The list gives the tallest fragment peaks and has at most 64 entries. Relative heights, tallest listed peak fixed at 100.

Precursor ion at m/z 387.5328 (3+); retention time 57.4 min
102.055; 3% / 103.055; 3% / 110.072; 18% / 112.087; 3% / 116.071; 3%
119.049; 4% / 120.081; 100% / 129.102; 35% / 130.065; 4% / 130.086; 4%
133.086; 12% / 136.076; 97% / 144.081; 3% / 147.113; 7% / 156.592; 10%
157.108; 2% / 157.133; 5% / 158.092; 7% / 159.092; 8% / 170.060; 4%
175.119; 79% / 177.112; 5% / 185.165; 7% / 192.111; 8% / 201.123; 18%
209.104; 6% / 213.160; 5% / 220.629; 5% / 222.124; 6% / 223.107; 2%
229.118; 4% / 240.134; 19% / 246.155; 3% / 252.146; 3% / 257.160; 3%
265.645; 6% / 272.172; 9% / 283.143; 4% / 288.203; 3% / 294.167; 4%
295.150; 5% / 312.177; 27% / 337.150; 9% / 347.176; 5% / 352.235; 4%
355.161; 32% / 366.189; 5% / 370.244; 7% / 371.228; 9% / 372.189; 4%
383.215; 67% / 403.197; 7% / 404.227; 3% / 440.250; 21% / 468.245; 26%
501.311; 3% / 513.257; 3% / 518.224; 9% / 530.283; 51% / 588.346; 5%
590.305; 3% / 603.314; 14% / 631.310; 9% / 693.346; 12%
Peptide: [-17.0265]-QKDIYFAHR (99%)
Calculated mass: 1159.5774 Da | Precursor mass error: -0.7 ppm | Explained intensity: 78% | Cleavages seen: 7 of 8 | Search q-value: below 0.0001 | Species: Mus musculus | Neutral mass: 1159.577 Da | Residues whose order the peaks leave open: Q1-K2
Peak identities: y1 +R 175.119, y2 +H 312.177, y2++ 156.592, y3 +A 383.215, y3++ 192.111, y4 +F 530.283, y4++ 265.645, y5 +Y 693.346, y5++ 347.176, b2 +[-17.0265]-QK 240.134, b3 +D 355.161, b4 +I 468.245, b5 +Y 631.310, y1-H2O 157.108, y1-NH3 158.092, y2-H2O 294.167, y2-NH3 295.150, y3-NH3 366.189, y4-NH3 513.257, b2-H2O 222.124, b2-NH3 223.107, b3-H2O 337.150, a4 440.250, a5 603.314, internal DI-CO 201.123, internal AH 209.104, internal DI 229.118, H immonium 110.072, R-NH3 immonium 112.087, F immonium 120.081, Y immonium 136.076

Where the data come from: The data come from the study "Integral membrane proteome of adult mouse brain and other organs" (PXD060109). Species: Mus musculus. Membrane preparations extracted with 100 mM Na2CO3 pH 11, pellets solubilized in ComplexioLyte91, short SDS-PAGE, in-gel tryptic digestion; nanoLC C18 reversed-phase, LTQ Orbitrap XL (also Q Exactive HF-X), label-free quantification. The sample: genotype: wild type; material: kidney; extract: integral membrane fraction (carbonate-extracted); time: adult. Digested with trypsin.